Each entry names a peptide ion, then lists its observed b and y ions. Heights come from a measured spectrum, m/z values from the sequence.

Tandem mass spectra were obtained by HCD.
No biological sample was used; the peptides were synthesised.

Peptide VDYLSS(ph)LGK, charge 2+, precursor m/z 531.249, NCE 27
147.113 22 y1
204.134 8 y2
215.103 76 b2
317.218 10 y3
378.166 40 b3
424.202 19 y7^2+
484.217 10 y4
571.249 52 y5
684.333 48 y6
847.396 100 y7
962.423 72 y8

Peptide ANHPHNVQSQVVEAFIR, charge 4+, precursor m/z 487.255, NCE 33
175.119 28 y1
186.087 3 b2
218.139 2 y3^2+
288.203 14 y2
300.147 4 b8^3+
323.146 14 b3
336.154 5 b6^2+
367.713 2 y6^2+
385.688 11 b7^2+
435.271 21 y3
449.718 43 b8^2+
493.234 26 b9^2+
506.309 49 y4
557.258 54 b5
606.797 18 b11^2+
635.351 100 y5
656.331 4 b12^2+
671.301 5 b6
734.420 29 y6
756.371 1 b14^2+
770.369 13 b7
833.488 3 y7
898.428 6 b8
985.460 4 b9
1113.518 3 b10

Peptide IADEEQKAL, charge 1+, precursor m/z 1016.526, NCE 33
185.128 8 b2
300.155 27 b3
331.234 45 y3
429.198 33 b4
459.293 20 y4
558.241 42 b5
588.335 10 y5
686.299 43 b6
717.378 11 y6
814.394 32 b7
832.405 9 y7
885.431 100 b8
903.442 9 y8

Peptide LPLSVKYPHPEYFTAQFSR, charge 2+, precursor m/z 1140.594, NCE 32
211.144 10 b2
324.228 5 b3
411.260 11 b4
510.329 6 b5
638.424 6 b6
691.828 5 y11^2+
801.487 23 b7
978.984 5 y16^2+
1019.495 8 y8
1035.599 5 b9
1245.590 44 y10
1382.649 7 y11
1479.702 100 y12
1642.765 34 y13
1770.860 11 y14

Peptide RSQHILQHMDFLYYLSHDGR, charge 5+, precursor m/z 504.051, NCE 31
175.119 9 y1
232.140 53 y2
242.617 28 y4^2+
244.140 3 b2
255.133 23 b4^2+
286.133 25 y5^2+
311.675 19 b5^2+
334.186 8 b8^3+
342.675 17 y6^2+
347.167 34 y3
368.217 11 b6^2+
372.199 33 b3
416.208 58 b10^3+
424.206 22 y7^2+
432.246 27 b7^2+
465.231 17 b11^3+
484.226 38 y4
500.775 25 b8^2+
505.738 25 y8^2+
506.234 14 y12^3+
509.258 61 b4
551.921 5 y13^3+
562.280 8 y9^2+
566.296 8 b9^2+
571.258 100 y5
622.342 9 b5
623.809 59 b10^2+
632.302 5 y15^3+
635.814 8 y10^2+
684.342 66 y6
693.328 9 y11^2+
697.343 59 b11^2+
735.426 17 b6
753.885 47 b12^2+
758.848 5 y12^2+
827.378 5 y13^2+
835.417 16 b13^2+
847.406 38 y7
863.485 30 b7
1010.469 23 y8
1123.553 3 y9

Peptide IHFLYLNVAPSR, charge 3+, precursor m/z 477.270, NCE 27
175.119 10 y1
180.106 12 y3^2+
215.624 4 y4^2+
251.150 8 b2
262.151 4 y2
359.204 100 y3
394.229 6 b6^2+
398.219 11 b3
430.241 58 y4
451.250 4 b7^2+
500.784 2 b8^2+
511.303 13 b4
529.309 21 y5
643.352 18 y6
674.366 41 b5
787.450 20 b6
901.493 32 b7
1000.561 3 b8

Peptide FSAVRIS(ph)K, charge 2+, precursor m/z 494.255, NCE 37
147.113 16 y1
235.108 100 b2
306.145 9 b3
405.213 4 b4
561.314 37 b5
583.296 3 y4
840.434 15 y7

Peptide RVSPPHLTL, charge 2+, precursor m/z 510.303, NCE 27
220.634 1 b4^2+
233.150 8 y2
269.161 5 b5^2+
337.690 100 b6^2+
343.209 4 b3
346.234 3 y3
394.232 68 b7^2+
440.262 3 b4
444.756 63 b8^2+
483.293 2 y4
537.314 3 b5
674.373 22 b6
677.398 3 y6
787.457 5 b7

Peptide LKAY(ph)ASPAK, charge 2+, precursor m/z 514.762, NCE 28
147.113 12 y1
218.150 3 y2
242.186 18 b2
313.223 3 b3
315.203 15 y3
402.235 4 y4
406.191 2 b7^2+
458.220 56 y8^2+
473.272 5 y5
556.253 2 b4
627.290 2 b5
714.322 9 b6
716.302 11 y6
787.339 100 y7
882.412 13 b8
915.434 5 y8

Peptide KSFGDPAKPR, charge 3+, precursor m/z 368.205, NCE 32
175.119 19 y1
200.637 2 y3^2+
216.134 2 b2
272.172 46 y2
284.682 69 y5^2+
342.195 4 y6^2+
370.706 6 y7^2+
400.267 35 y3
420.224 2 b4
444.240 8 y8^2+
471.304 70 y4
487.756 5 y9^2+
535.251 22 b5
568.357 100 y5
683.383 4 y6
740.405 24 y7

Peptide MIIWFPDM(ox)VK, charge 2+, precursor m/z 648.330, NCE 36
147.113 7 y1
245.132 100 b2
246.181 4 y2
358.216 14 b3
393.217 16 y3
508.244 7 y4
544.295 6 b4
605.296 100 y5
752.365 54 y6
938.444 25 y7
1051.528 11 y8

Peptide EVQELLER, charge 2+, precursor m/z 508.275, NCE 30
175.119 29 y1
229.118 12 b2
265.668 5 y4^2+
304.162 48 y2
357.177 5 b3
394.219 6 y6^2+
417.246 77 y3
486.219 2 b4
530.330 73 y4
659.372 100 y5
787.431 99 y6
886.499 2 y7